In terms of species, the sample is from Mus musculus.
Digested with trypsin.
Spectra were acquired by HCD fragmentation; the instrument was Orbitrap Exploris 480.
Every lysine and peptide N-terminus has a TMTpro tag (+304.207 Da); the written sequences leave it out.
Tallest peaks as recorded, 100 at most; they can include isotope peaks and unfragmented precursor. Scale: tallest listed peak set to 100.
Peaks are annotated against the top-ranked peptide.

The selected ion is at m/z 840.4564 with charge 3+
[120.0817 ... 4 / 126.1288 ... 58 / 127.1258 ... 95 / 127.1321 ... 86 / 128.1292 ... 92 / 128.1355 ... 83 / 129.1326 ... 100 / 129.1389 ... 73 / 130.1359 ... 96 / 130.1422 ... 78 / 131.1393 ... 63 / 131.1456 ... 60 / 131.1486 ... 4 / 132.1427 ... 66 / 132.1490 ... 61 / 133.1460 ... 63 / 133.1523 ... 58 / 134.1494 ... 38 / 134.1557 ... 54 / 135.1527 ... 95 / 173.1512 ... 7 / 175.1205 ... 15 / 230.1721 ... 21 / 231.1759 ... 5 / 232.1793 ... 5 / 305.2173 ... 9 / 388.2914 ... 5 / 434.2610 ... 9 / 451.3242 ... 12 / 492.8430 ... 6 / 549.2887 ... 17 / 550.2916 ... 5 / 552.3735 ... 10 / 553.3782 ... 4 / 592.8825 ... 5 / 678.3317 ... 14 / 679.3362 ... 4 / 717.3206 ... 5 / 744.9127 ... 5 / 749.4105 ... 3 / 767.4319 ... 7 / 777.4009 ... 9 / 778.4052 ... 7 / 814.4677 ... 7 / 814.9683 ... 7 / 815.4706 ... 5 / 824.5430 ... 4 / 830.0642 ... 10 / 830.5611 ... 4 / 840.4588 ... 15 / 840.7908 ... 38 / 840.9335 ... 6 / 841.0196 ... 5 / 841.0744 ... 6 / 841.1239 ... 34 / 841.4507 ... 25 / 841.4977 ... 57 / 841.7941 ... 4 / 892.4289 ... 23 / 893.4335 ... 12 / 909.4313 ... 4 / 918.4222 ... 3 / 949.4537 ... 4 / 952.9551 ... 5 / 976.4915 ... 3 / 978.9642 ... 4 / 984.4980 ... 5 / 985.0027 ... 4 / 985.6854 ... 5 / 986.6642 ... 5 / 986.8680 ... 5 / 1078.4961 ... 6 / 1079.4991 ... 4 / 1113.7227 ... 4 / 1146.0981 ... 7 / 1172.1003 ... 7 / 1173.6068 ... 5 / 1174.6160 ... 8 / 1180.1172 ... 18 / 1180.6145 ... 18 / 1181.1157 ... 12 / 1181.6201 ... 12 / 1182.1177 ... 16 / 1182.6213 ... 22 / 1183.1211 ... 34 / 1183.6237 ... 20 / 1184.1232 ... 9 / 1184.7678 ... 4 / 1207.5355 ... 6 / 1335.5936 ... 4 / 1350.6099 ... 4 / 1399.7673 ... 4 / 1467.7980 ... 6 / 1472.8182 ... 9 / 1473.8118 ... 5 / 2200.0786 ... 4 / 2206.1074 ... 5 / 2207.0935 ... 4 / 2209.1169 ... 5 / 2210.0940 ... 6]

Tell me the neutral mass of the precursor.
The neutral mass is 2518.347 Da, from (m/z − 1.00728) × 3.

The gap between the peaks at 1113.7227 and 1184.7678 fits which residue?
The interval measures 71.0451 and matches alanine (A), residue mass 71.0371.

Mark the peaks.
y1 (451.32), y2 (552.37), y3^2 (492.84), y4 (1113.72), y5 (1184.77), y5^2 (592.88), y9^2 (814.47), b1 (434.26), b2 (549.29), b3 (678.33), b4 (777.40), b5 (892.43), b6 (949.45), b7 (1078.50), b8 (1207.54), b9 (1335.59), b12^2 (984.50), a4 (749.41), precursor^3 (840.46), cleaved tag (305.22), reporter ion (126.13), reporter ion (127.13), reporter ion (127.13), reporter ion (128.13), reporter ion (128.14), reporter ion (129.13), reporter ion (129.14), reporter ion (130.14), reporter ion (130.14), reporter ion (131.14), reporter ion (131.15), reporter ion (131.15), reporter ion (132.14), reporter ion (132.15), reporter ion (133.15), reporter ion (133.15), reporter ion (134.15), reporter ion (134.16), reporter ion (135.15), b2 13C (550.29), y2 13C (553.38), b3 13C (679.34), b4 13C (778.41), y9^2 13C (814.97), y9^2 13C2 (815.47), precursor^3 13C (840.79), b5 13C (893.43), b12^2 13C (985.00), b7 13C (1079.50)

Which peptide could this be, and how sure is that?
EDEVDGEEQAEKTK (confidence 99%)

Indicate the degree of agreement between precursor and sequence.
The m/z calculates to 840.4480, so the error is +10.1 ppm.

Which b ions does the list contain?
b1, b2, b3, b4, b5, b6, b7, b8, b9 and b12.

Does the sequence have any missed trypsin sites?
Yes, 1; the enzyme did not cut after K12.

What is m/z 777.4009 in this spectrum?
The peak at m/z 777.4009 belongs to b4, i.e. the first 4 residues (EDEV), charge 1+.